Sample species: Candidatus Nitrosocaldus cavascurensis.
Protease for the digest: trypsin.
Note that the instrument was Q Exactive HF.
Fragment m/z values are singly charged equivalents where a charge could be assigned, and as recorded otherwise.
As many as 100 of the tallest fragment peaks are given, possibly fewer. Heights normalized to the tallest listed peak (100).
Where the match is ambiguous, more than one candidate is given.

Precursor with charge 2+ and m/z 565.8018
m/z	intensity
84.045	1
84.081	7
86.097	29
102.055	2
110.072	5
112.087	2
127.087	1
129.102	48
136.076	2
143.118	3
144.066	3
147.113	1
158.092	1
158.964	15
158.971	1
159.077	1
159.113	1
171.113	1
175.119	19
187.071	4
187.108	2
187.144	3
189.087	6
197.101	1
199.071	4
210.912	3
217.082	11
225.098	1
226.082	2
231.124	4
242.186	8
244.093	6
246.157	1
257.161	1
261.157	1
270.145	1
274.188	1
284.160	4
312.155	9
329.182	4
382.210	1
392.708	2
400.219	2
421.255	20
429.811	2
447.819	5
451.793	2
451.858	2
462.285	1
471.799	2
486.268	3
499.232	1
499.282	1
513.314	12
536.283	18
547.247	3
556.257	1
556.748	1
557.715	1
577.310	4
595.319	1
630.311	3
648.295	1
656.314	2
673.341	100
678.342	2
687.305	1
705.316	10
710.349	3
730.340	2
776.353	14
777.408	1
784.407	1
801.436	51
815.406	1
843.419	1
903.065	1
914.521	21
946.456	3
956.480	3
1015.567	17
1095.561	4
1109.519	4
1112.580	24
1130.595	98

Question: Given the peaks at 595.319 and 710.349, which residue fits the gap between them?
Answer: A gap of 115.030 fits aspartate (D), residue mass 115.027.

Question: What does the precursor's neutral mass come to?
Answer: 1129.589 Da, from (m/z − 1.00728) × 2.

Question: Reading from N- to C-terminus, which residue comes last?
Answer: Arginine, symbol R.

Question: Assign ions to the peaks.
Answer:
y1+ +R: 175.119
y2+ +V: 274.188
y3+ +F: 421.255
y4+ +D: 536.283
y5+ +H: 673.341
y6+ +K: 801.436
y7+ +L: 914.521
y8+ +T: 1015.567
b2+ +DT: 217.082
b5+ +LKH: 595.319
b6+ +D: 710.349
b8+ +FV: 956.480
y1-NH3+: 158.092
y2-NH3+: 257.161
y5-NH3+: 656.314
y6-NH3+: 784.407
y6-NH3++: 392.708
y8-H2O++: 499.282
b2-H2O+: 199.071
b3-H2O+: 312.155
b5-H2O+: 577.310
a2+: 189.087
p+: 1130.595
int(LK): 242.186
int(HDFV): 499.232
K-NH3 immonium: 84.081
L/I immonium: 86.097
H immonium: 110.072
R-NH3 immonium: 112.087

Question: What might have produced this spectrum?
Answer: DTLKHDFVR
Estimated probability: 0.99
Lower-ranked matches: none

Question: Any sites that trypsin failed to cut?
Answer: Missed after K4; count 1.

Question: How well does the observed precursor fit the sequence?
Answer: Computed m/z 565.8013, giving +0.9 ppm error.

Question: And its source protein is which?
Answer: Site-2 protease family protein (NCAV_0296, A0A2K5APD4), residues 44 to 52.

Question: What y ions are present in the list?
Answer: y1, y2, y3, y4, y5, y6, y7 and y8.